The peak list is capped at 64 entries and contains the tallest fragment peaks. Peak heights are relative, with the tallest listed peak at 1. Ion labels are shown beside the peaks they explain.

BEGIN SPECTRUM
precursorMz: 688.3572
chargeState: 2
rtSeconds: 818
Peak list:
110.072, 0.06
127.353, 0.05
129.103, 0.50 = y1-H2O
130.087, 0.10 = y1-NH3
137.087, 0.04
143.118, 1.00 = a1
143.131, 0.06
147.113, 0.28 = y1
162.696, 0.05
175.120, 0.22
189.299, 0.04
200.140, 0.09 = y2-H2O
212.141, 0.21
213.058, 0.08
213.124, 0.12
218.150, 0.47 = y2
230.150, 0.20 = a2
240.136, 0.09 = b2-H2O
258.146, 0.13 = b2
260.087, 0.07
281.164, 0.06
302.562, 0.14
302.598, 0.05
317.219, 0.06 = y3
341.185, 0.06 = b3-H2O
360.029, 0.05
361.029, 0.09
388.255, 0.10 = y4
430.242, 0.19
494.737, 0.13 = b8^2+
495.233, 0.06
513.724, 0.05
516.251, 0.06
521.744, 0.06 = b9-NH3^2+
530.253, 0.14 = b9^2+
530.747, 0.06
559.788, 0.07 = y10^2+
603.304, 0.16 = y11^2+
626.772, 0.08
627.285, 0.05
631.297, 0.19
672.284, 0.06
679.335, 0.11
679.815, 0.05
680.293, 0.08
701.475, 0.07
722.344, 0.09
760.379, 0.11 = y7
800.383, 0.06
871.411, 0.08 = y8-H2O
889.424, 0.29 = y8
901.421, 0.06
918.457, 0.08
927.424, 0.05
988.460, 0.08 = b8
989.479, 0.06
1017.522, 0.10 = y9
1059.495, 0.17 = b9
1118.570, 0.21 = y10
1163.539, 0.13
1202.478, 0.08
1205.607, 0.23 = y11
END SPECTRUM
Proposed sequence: (cam)-LSTKEENEAVAK
ID confidence: 0.85
Other contenders: nothing close
Elemental formula: C57H98N16O23 | Mass error: +0.6 ppm | Matched intensity: 61% | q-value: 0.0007 | Species: Tenebrio molitor | Precursor neutral mass: 1374.700 Da | Order taken from the database: E6-E8

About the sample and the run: The biological source of the sample is Tenebrio molitor. Recorded for this sample: material: ovary; time: 1 days post-eclosion. Digestion protease: trypsin. Setup: Q Exactive HF, HCD.